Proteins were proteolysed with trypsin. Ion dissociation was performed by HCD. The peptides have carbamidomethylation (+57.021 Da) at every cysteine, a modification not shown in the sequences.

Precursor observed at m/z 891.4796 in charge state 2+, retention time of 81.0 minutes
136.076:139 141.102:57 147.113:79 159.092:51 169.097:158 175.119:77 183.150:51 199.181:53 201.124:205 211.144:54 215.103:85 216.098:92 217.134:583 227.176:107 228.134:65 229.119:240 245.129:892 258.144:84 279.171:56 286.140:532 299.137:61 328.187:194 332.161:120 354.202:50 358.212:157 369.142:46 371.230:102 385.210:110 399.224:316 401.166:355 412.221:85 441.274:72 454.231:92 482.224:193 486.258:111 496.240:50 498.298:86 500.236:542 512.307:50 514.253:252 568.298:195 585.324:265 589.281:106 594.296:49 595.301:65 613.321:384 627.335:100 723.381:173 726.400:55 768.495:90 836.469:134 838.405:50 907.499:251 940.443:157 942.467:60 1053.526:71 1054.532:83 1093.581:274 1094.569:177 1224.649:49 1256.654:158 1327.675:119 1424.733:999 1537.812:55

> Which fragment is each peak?
136.076 immonium Y, 159.092 immonium W, 175.119 y1, 217.134 a2, 245.129 b2, 332.161 int. PAY, 358.212 b3, 589.281 int. PAYWA, 723.381 y6, 836.469 y7, 907.499 y8, 1093.581 y9, 1256.654 y10, 1327.675 y11, 1424.733 y12, 1537.812 y13

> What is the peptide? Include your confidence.
PFLPAYWALGYQLSR
Conf.: strong, 90%

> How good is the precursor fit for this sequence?
+8.2 ppm, based on a calculated m/z of 891.4723.

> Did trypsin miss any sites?
None were missed.